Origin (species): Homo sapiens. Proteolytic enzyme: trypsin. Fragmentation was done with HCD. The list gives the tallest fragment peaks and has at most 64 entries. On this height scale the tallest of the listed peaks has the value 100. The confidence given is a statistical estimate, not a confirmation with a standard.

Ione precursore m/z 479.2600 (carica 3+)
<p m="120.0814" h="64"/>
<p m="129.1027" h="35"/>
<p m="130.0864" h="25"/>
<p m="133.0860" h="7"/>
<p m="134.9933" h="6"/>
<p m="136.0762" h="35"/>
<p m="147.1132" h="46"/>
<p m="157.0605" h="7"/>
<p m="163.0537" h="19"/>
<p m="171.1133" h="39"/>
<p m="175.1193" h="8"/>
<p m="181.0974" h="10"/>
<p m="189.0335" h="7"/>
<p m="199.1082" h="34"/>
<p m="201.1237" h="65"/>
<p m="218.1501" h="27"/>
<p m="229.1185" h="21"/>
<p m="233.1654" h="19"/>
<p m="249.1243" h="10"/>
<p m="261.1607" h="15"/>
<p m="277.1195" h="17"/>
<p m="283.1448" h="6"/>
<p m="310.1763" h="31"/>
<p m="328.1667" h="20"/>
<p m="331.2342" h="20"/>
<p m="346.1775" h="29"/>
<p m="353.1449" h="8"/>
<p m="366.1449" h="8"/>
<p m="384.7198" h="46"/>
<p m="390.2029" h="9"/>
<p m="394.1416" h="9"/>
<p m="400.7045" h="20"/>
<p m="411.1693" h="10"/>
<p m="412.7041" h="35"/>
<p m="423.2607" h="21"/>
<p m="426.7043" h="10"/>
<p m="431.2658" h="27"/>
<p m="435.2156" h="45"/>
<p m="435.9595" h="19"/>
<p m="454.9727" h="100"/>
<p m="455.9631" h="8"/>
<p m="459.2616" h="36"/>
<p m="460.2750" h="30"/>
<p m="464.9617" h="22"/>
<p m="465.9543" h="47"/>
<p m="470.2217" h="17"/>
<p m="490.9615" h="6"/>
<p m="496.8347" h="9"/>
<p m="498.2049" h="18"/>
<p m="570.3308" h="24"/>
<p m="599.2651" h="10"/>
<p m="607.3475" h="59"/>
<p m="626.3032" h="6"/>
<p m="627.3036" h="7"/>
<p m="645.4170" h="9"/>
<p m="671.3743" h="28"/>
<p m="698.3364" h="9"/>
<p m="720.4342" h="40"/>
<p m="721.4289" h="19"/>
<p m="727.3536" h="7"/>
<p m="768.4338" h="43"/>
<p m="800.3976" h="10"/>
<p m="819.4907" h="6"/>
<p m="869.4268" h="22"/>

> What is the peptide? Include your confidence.
DLETGTVLFEIAK
Assignment confidence: 90%
Could also be: -

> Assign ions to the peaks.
[(147.1132, "y1"), (218.1501, "y2"), (331.2342, "y3"), (460.2750, "y4"), (607.3475, "y5"), (720.4342, "y6"), (819.4907, "y7"), (229.1185, "b2"), (129.1027, "y1-H2O"), (130.0864, "y1-NH3"), (599.2651, "b6-H2O"), (698.3364, "b7-H2O"), (201.1237, "a2"), (390.2029, "internal LFE"), (120.0814, "immonium F")]

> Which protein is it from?
Protein unc-119 homolog B (UNC119B, A6NIH7), residues 103 to 115.

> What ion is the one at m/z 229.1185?
The peak at m/z 229.1185 comes from b2, that is, the first 2 residues (DL), charge 1+.

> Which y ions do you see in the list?
y1, y2, y3, y4, y5, y6 and y7.

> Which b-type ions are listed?
b2.